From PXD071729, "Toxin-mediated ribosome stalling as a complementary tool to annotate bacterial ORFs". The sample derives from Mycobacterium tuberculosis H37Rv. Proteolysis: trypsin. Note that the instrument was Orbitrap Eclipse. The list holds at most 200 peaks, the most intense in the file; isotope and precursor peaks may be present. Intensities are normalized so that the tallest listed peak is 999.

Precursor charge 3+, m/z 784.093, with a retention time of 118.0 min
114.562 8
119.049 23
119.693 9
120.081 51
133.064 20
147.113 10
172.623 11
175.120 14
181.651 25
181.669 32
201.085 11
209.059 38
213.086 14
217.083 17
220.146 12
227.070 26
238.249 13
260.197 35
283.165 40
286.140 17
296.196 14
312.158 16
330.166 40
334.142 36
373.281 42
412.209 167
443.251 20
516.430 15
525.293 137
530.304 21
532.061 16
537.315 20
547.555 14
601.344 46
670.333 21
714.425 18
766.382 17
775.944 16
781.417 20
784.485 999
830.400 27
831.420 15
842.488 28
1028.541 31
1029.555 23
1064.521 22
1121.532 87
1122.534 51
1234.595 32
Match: TDLIVDPDVLAAVDAQLAANVAR (highly likely, 90%)
PTMs: none
Theoretical neutral mass: 2349.2540 Da
Bond coverage: 9 of 22
Order not fixed by the main ion series: T1-D2, V5-V13, D14-A15, A19-A22
Fragment matches: 175.120 y1, 217.083 b2, 312.158 b3-H2O, 330.166 b3, 443.251 b4, 530.304 y5, 601.344 y6, 714.425 y7, 842.488 y8, 1028.541 y10